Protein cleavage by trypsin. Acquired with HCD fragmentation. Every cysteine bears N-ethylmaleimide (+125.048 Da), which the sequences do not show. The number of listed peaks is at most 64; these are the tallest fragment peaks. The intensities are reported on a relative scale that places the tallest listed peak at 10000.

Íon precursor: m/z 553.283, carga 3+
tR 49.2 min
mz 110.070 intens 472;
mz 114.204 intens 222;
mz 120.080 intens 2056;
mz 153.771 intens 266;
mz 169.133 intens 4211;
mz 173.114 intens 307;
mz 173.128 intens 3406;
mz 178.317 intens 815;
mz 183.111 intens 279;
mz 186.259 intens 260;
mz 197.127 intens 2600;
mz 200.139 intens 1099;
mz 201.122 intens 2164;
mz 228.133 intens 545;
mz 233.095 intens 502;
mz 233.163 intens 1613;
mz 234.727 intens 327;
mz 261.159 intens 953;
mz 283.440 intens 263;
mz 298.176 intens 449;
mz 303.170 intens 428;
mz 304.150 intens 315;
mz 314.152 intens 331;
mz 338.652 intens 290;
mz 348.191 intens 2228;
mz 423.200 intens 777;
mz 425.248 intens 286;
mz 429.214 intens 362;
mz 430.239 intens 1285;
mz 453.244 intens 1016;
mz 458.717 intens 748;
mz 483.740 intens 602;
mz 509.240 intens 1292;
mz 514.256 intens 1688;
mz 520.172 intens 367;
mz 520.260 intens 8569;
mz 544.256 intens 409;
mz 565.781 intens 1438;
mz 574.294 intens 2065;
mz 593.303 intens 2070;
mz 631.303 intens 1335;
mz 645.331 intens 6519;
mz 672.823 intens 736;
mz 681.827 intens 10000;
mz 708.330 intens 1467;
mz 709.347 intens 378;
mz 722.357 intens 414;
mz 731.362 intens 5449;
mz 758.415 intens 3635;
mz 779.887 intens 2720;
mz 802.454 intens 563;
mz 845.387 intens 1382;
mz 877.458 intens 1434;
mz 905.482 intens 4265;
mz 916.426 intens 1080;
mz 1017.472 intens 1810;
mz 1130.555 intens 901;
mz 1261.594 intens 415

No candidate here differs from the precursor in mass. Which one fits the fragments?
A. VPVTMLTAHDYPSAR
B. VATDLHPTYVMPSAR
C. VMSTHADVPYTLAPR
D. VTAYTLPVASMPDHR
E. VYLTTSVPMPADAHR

Pick A, VPVTMLTAHDYPSAR.

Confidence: 99%
What each peak is:
430.239: y4
593.303: y5
708.330: y6
845.387: y7
423.200: y7^2
916.426: y8
458.717: y8^2
1017.472: y9
509.240: y9^2
1130.555: y10
565.781: y10^2
1261.594: y11
631.303: y11^2
681.827: y12^2
731.362: y13^2
779.887: y14^2
520.260: y14^3
197.127: b2
672.823: y12-H2O^2
722.357: y13-H2O^2
169.133: a2
173.128: internal VT-CO
183.111: internal VT-H2O
201.122: internal VT
233.095: internal TM
298.176: internal PVT
429.214: internal PVTM
110.070: imm. H